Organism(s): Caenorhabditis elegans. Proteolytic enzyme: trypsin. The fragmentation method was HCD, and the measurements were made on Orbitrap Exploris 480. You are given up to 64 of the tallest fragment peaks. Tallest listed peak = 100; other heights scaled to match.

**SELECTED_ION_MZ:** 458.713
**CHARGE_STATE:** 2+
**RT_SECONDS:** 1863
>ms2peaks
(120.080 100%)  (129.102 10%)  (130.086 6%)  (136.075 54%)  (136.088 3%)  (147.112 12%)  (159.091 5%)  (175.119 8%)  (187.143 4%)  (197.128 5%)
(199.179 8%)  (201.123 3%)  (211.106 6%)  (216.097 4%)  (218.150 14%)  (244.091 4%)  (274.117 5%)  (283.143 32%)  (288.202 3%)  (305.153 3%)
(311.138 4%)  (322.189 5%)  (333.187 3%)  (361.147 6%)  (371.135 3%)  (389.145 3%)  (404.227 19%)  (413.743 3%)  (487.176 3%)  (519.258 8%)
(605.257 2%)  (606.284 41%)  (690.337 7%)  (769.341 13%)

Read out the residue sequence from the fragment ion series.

Given a precursor m/z of 458.713 and a charge of 2+, the neutral mass equals 915.411 Da.

Starting from water plus a proton (19.018), the y series reads from the C-terminus:
y1 147.112: +128.094 = K
y2 218.150: +71.038 = A
y3 404.227: +186.077 = W
y4 519.258: +115.031 = perhaps D
y5 606.284: +87.026 = S
y6 769.341: +163.057 = Y
The last y ion falls 147.08 short of MH+, which corresponds to F

Combined: FYS(115.031 Da)WAK. These steps give only the mass of each gap.

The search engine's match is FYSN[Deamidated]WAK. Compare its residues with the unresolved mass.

115.031 Da is N[Deamidated], whose residues add up to 115.027.
Total: 915.413 Da calculated, 915.411 Da from the precursor.

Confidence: high
Fragment assignments: 120.080 [imm F], 129.102 [y1-H2O], 130.086 [y1-NH3], 136.075 [imm Y], 147.112 [y1], 159.091 [imm W], 201.123 [y2-NH3], 218.150 [y2], 283.143 [a2], 311.138 [b2], 371.135 [internal-SN[Deamidated]W-H2O], 389.145 [internal-SN[Deamidated]W], 404.227 [y3], 519.258 [y4], 606.284 [y5], 769.341 [y6]